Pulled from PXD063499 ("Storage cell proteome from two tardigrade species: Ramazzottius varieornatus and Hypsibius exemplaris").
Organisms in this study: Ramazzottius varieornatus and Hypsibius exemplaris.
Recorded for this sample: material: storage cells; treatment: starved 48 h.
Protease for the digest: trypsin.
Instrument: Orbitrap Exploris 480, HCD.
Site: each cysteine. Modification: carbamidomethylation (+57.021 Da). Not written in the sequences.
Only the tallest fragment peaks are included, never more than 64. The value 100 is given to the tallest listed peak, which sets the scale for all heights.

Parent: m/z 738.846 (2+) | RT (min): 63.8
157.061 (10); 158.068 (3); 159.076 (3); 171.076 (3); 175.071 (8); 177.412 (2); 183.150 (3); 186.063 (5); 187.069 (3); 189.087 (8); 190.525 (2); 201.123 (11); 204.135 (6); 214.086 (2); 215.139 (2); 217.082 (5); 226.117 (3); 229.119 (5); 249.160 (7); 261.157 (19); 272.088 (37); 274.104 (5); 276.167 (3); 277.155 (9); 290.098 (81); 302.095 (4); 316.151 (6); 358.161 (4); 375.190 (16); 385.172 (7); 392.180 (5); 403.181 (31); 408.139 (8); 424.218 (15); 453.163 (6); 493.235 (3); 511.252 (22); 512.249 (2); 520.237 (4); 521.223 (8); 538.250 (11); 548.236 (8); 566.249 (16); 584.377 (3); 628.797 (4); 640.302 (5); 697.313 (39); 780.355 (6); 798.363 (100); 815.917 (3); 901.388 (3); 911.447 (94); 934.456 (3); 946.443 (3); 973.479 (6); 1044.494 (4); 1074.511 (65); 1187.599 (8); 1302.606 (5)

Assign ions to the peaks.
204.135 y2, 261.157 y3, 424.218 y4, 511.252 y5, 640.302 y6, 697.313 y7, 798.363 y8, 911.447 y9, 1074.511 y10, 1187.599 y11, 1302.606 y12, 175.071 b2, 290.098 b3, 403.181 b4, 566.249 b5, 493.235 y5-H2O, 780.355 y8-H2O, 157.061 b2-H2O, 272.088 b3-H2O, 385.172 b4-H2O, 548.236 b5-H2O, 375.190 a4, 538.250 a5, 159.076 internal TG, 189.087 internal ES-CO, 201.123 internal DL-CO, 215.139 internal IT, 217.082 internal ES, 229.119 internal DL, 249.160 internal LY-CO, 274.104 internal GES, 277.155 internal LY, 316.151 internal SDL, 392.180 internal DLY

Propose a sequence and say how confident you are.
SSDLYITGESYGGK
Confidence in the match: very strong

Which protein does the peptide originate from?
Carboxypeptidase (RvY_10443-1, A0A1D1VLS9, Ramazzottius varieornatus), residues 217 to 230.